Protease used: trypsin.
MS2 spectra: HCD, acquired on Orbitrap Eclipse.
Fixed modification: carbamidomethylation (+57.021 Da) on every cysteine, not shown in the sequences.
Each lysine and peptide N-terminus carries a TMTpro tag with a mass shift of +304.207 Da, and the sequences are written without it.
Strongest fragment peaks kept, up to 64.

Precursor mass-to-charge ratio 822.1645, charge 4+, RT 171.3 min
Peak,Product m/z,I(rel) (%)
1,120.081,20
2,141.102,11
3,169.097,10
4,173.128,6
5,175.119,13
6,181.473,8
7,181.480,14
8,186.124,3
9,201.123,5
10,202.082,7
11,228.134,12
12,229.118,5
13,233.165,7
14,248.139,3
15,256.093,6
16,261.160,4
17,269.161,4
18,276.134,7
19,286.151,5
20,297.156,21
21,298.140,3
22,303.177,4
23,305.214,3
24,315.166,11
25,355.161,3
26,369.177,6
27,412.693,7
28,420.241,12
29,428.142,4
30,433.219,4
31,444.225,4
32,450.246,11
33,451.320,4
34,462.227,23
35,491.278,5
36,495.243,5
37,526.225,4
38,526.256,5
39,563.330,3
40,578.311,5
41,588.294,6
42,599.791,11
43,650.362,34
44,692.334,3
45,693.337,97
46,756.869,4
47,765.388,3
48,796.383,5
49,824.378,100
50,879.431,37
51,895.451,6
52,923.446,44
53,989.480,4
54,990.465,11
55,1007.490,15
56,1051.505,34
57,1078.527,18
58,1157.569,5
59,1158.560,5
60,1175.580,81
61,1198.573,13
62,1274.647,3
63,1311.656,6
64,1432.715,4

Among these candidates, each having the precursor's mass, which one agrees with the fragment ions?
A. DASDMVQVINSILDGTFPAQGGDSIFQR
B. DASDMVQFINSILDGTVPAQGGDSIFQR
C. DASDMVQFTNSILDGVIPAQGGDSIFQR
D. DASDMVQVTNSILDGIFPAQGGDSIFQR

Answer B: DASDMVQFINSILDGTVPAQGGDSIFQR.

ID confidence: 99%
Fragment ions: imm. F at 120.081; int PA-CO at 141.102; int PA at 169.097; int SI-CO at 173.128; y1 at 175.119; int SI at 201.123; int NS at 202.082; int VQ at 228.134; int LD at 229.118; int FI-CO at 233.165; int QF-CO at 248.139; int FI at 261.160; int QF at 276.134; y2-NH3 at 286.151; int PAQ at 297.156; y2 at 303.177; cleaved tag at 305.214; int INS at 315.166; b1 at 420.241; y3-NH3 at 433.219; y3 at 450.246; b2 at 491.278; y9-H2O(2+) at 495.243; int PAQGGD at 526.225; y4 at 563.330; b3 at 578.311; y11(2+) at 588.294; y5 at 650.362; b4 at 693.337; y6 at 765.388; a5 at 796.383; b5 at 824.378; y8 at 879.431; a6 at 895.451; b6 at 923.446; y9-H2O at 989.480; y9-NH3 at 990.465; y9 at 1007.490; b7 at 1051.505; y10 at 1078.527; y11-H2O at 1157.569; y11-NH3 at 1158.560; y11 at 1175.580; b8 at 1198.573; y12 at 1274.647; b9 at 1311.656; y14 at 1432.715